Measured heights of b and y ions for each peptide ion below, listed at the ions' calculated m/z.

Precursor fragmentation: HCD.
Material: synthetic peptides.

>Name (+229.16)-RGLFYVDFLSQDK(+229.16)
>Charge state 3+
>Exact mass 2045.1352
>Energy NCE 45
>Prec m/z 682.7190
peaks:
1) 193.639 / 3.0 (b(1)^2)
2) 222.150 / 5.0 (b(2)^2)
3) 246.155 / 2.0 (y(2)^2)
4) 278.692 / 5.0 (b(3)^2)
5) 352.226 / 20.0 (b(4)^2)
6) 376.276 / 76.0 (y(1))
7) 386.271 / 11.0 (b(1))
8) 433.758 / 29.0 (b(5)^2)
9) 443.293 / 3.0 (b(2))
10) 483.292 / 11.0 (b(6)^2)
11) 491.303 / 33.0 (y(2))
12) 540.806 / 100.0 (b(7)^2)
13) 556.377 / 8.0 (b(3))
14) 614.340 / 3.0 (b(8)^2)
15) 619.361 / 18.0 (y(3))
16) 703.445 / 23.0 (b(4))
17) 706.393 / 38.0 (y(4))
18) 819.477 / 6.0 (y(5))
19) 866.509 / 20.0 (b(5))
20) 965.577 / 5.0 (b(6))
21) 966.546 / 7.0 (y(6))
22) 1080.604 / 54.0 (b(7))
23) 1227.672 / 3.0 (b(8))

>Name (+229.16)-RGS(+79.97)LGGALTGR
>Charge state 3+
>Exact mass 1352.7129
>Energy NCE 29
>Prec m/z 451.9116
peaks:
1) 175.119 / 35.0 (y(1))
2) 193.639 / 10.0 (b(1)^2)
3) 222.150 / 27.0 (b(2)^2)
4) 223.640 / 10.0 (y(4)^2)
5) 232.140 / 15.0 (y(2))
6) 259.158 / 3.0 (y(5)^2)
7) 287.669 / 3.0 (y(6)^2)
8) 305.649 / 80.0 (b(3)^2)
9) 333.188 / 66.0 (y(3))
10) 390.702 / 50.0 (b(5)^2)
11) 443.293 / 4.0 (b(2))
12) 446.272 / 71.0 (y(4))
13) 454.731 / 56.0 (b(7)^2)
14) 511.273 / 22.0 (b(8)^2)
15) 517.309 / 30.0 (y(5))
16) 574.331 / 67.0 (y(6))
17) 590.308 / 6.0 (b(10)^2)
18) 631.352 / 100.0 (y(7))
19) 744.436 / 51.0 (y(8))

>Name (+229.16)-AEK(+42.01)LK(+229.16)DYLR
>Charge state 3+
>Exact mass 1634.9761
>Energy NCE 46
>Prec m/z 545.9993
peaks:
1) 175.119 / 92.0 (y(1))
2) 288.203 / 10.0 (y(2))
3) 300.681 / 5.0 (b(3)^2)
4) 301.207 / 19.0 (b(1))
5) 430.250 / 30.0 (b(2))
6) 451.266 / 100.0 (y(3))
7) 462.279 / 4.0 (y(5)^2)
8) 535.852 / 15.0 (b(5)^2)
9) 566.293 / 10.0 (y(4))
10) 593.366 / 88.0 (b(6)^2)
11) 600.355 / 50.0 (b(3))
12) 603.874 / 6.0 (y(7)^2)
13) 668.395 / 5.0 (y(8)^2)
14) 674.897 / 7.0 (b(7)^2)
15) 713.440 / 20.0 (b(4))
16) 731.440 / 6.0 (b(8)^2)
17) 923.551 / 5.0 (y(5))

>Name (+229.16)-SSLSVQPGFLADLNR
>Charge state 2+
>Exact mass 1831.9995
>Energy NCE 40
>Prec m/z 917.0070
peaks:
1) 175.119 / 48.0 (y(1))
2) 289.162 / 10.0 (y(2))
3) 317.202 / 33.0 (b(1))
4) 402.246 / 100.0 (y(3))
5) 404.234 / 54.0 (b(2))
6) 517.318 / 39.0 (b(3))
7) 588.310 / 7.0 (y(5))
8) 604.350 / 88.0 (b(4))
9) 703.419 / 33.0 (b(5))
10) 831.477 / 41.0 (b(6))
11) 848.462 / 3.0 (y(7))
12) 905.484 / 6.0 (y(8))
13) 1002.537 / 31.0 (y(9))
14) 1130.595 / 5.0 (y(10))
15) 1132.620 / 3.0 (b(9))
16) 1229.664 / 5.0 (y(11))
17) 1245.704 / 1.0 (b(10))
18) 1316.696 / 7.0 (y(12))
19) 1429.780 / 3.0 (y(13))
20) 1516.812 / 3.0 (y(14))
21) 1658.895 / 2.0 (b(14))

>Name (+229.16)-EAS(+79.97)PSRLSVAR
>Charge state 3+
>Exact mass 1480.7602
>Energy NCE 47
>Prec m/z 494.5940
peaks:
1) 175.119 / 100.0 (y(1))
2) 246.156 / 13.0 (y(2))
3) 345.224 / 10.0 (y(3))
4) 351.224 / 4.0 (y(6)^2)
5) 359.213 / 61.0 (b(1))
6) 394.741 / 4.0 (y(7)^2)
7) 430.250 / 28.0 (b(2))
8) 432.257 / 52.0 (y(4))
9) 443.267 / 22.0 (y(8)^2)
10) 545.341 / 40.0 (y(5))

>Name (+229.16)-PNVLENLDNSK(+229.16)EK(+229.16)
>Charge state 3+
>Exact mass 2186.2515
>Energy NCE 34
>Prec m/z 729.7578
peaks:
1) 376.276 / 88.0 (y(1))
2) 431.792 / 10.0 (y(3)^2)
3) 441.266 / 75.0 (b(2))
4) 475.308 / 16.0 (y(4)^2)
5) 505.318 / 35.0 (y(2))
6) 532.329 / 100.0 (y(5)^2)
7) 540.334 / 88.0 (b(3))
8) 589.843 / 13.0 (y(6)^2)
9) 646.385 / 13.0 (y(7)^2)
10) 653.418 / 60.0 (b(4))
11) 703.406 / 22.0 (y(8)^2)
12) 767.927 / 15.0 (y(9)^2)
13) 782.461 / 64.0 (b(5))
14) 824.470 / 20.0 (y(10)^2)
15) 841.978 / 7.0 (b(11)^2)
16) 862.576 / 12.0 (y(3))
17) 874.004 / 6.0 (y(11)^2)
18) 896.504 / 42.0 (b(6))
19) 931.025 / 6.0 (y(12)^2)
20) 949.608 / 13.0 (y(4))
21) 1009.588 / 17.0 (b(7))
22) 1063.651 / 28.0 (y(5))
23) 1124.615 / 54.0 (b(8))
24) 1178.678 / 31.0 (y(6))
25) 1238.658 / 10.0 (b(9))
26) 1291.762 / 10.0 (y(7))
27) 1325.690 / 9.0 (b(10))
28) 1405.805 / 16.0 (y(8))
29) 1534.848 / 15.0 (y(9))
30) 1647.932 / 12.0 (y(10))

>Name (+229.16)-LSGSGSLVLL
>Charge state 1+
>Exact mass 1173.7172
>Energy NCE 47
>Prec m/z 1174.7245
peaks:
1) 343.254 / 100.0 (b(1))
2) 430.286 / 50.0 (b(2))
3) 487.308 / 34.0 (b(3))
4) 574.340 / 46.0 (b(4))
5) 631.361 / 73.0 (b(5))
6) 718.393 / 61.0 (b(6))
7) 831.477 / 4.0 (b(7))

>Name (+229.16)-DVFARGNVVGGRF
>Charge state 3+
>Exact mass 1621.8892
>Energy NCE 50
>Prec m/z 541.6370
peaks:
1) 166.086 / 13.0 (y(1))
2) 322.187 / 4.0 (y(2))
3) 345.197 / 100.0 (b(1))
4) 379.209 / 4.0 (y(3))
5) 409.740 / 7.0 (b(5)^2)
6) 436.230 / 28.0 (y(4))
7) 438.250 / 2.0 (b(6)^2)
8) 444.266 / 79.0 (b(2))
9) 481.270 / 19.0 (y(9)^2)
10) 495.272 / 28.0 (b(7)^2)
11) 516.789 / 5.0 (y(10)^2)
12) 535.299 / 19.0 (y(5))
13) 544.806 / 7.0 (b(8)^2)
14) 590.323 / 3.0 (y(11)^2)
15) 591.334 / 50.0 (b(3))
16) 622.851 / 2.0 (b(10)^2)
17) 634.367 / 10.0 (y(6))
18) 639.857 / 3.0 (y(12)^2)
19) 651.362 / 2.0 (b(11)^2)
20) 662.371 / 18.0 (b(4))
21) 748.410 / 3.0 (y(7))
22) 805.432 / 9.0 (y(8))

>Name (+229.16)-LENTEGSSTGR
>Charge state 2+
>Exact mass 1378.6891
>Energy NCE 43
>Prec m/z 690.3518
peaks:
1) 175.119 / 100.0 (y(1))
2) 232.140 / 24.0 (y(2))
3) 333.188 / 9.0 (y(3))
4) 343.254 / 63.0 (b(1))
5) 420.220 / 13.0 (y(4))
6) 472.297 / 61.0 (b(2))
7) 507.252 / 7.0 (y(5))
8) 564.274 / 87.0 (y(6))
9) 586.340 / 46.0 (b(3))
10) 687.387 / 42.0 (b(4))
11) 693.316 / 21.0 (y(7))
12) 794.364 / 17.0 (y(8))
13) 816.430 / 48.0 (b(5))
14) 873.452 / 24.0 (b(6))
15) 908.407 / 47.0 (y(9))
16) 960.484 / 23.0 (b(7))
17) 1037.449 / 39.0 (y(10))
18) 1047.516 / 15.0 (b(8))

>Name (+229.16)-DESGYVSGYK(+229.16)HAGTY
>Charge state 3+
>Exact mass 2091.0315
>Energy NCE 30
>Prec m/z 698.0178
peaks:
1) 182.081 / 7.0 (y(1))
2) 283.129 / 6.0 (y(2))
3) 345.197 / 10.0 (b(1))
4) 411.187 / 2.0 (y(4))
5) 453.256 / 6.0 (y(6)^2)
6) 474.240 / 5.0 (b(2))
7) 534.787 / 4.0 (y(7)^2)
8) 548.246 / 26.0 (y(5))
9) 563.298 / 12.0 (y(8)^2)
10) 606.814 / 20.0 (y(9)^2)
11) 618.293 / 33.0 (b(4))
12) 656.348 / 7.0 (y(10)^2)
13) 766.391 / 1.0 (y(12)^2)
14) 772.904 / 100.0 (b(10)^2)
15) 781.357 / 57.0 (b(5))
16) 809.907 / 2.0 (y(13)^2)
17) 841.433 / 19.0 (b(11)^2)
18) 874.428 / 2.0 (y(14)^2)
19) 876.951 / 2.0 (b(12)^2)
20) 880.425 / 16.0 (b(6))
21) 905.504 / 9.0 (y(6))
22) 967.457 / 9.0 (b(7))
23) 1024.479 / 8.0 (b(8))
24) 1068.568 / 2.0 (y(7))
25) 1125.589 / 6.0 (y(8))
26) 1187.542 / 3.0 (b(9))
27) 1212.621 / 8.0 (y(9))
28) 1311.689 / 1.0 (y(10))